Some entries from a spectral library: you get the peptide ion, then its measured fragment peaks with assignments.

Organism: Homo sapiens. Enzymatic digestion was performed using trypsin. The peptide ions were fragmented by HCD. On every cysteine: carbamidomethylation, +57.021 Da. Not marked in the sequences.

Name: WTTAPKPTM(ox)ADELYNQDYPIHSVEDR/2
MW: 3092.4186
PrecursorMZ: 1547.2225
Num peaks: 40
129.102 187
159.092 149 imm(W)
175.119 340 y1
226.155 999 int(PK)
288.134 67 b2
290.146 142 y2
297.192 112 int(APK)
353.161 70
371.171 242 b3-H2O
419.188 79 y3
442.208 108 b4-H2O
460.218 53 b4
518.257 88 y4
605.289 258 y5
685.365 50 b6
742.348 240 y6
952.484 386 y8
1115.547 513 y9
1152.570 49 b11-CH4SO
1173.537 135
1205.536 79
1230.579 62 y10
1231.578 63 y10 isotope
1285.610 72
1286.111 271
1318.112 144
1321.628 64
1358.636 49 y11
1372.155 50
1455.660 51 y12-NH3
1472.676 104 y12
1506.713 124
1515.717 797
1538.710 91 p-NH3++
1635.734 71 y13
1636.739 90 y13 isotope
1749.825 79
1877.857 71 y15
1878.864 110 y15 isotope
1915.886 54
P(correct): 0.99

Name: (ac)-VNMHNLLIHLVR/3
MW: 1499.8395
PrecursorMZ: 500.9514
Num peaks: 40
110.071 720 imm(H)
114.091 508 a1
142.086 245 b1
170.092 99
175.119 385 y1
200.139 53
201.122 61
223.154 97 int(IH-CO)
250.987 57
251.149 243 int(IH)
252.108 258 int(HN)
256.128 285 b2
262.667 599 y4++
269.106 169 int(MH)
274.186 166 y2
332.206 56
347.180 98
364.233 53 int(LIH)
365.139 112
365.193 56 int(HNL)
372.565 99
387.270 587 y3
478.274 57 int(HNLL)
524.229 124 b4
524.328 999 y4
557.847 273 y9++
610.276 101 a5
637.413 708 y5
638.268 301 b5
639.264 81
680.886 100
723.363 96 a6
734.320 103 b6-NH3
750.500 301 y6
751.355 406 b6
752.348 197
863.579 169 y7
864.432 142 b7
977.616 297 y8
978.641 188
P(correct): 0.99

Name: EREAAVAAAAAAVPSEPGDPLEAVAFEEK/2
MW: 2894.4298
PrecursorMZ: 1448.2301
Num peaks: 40
258.145 43 y2-H2O
276.157 80 y2
387.190 68 y3-H2O
405.199 36 y3
411.225 42 int(PLEA)
552.268 165 y4
583.239 36 int(PSEPGD)
623.305 248 y5
656.335 55 b6
722.374 97 y6
727.379 38 b7
779.393 39
793.409 156 y7
798.413 35 b8
869.446 74 b9
922.457 75 y8
940.493 84 b10
1011.523 88 b11
1054.565 44 a12
1082.564 196 b12
1092.530 58
1132.592 746 y10
1153.635 245 a13
1163.605 83
1181.630 999 b13
1365.711 34 b15
1383.707 35 y28++
1401.697 230 y13
1439.220 267 p-H2O++
1466.753 43
1494.756 307 b16
1696.803 37 y16-H2O
1714.822 498 y16
1746.856 40
1763.861 504 b19
1813.900 60 y17
1884.928 38 y18
2103.058 45 b22
2273.165 39 b24
2345.210 36
P(correct): 0.99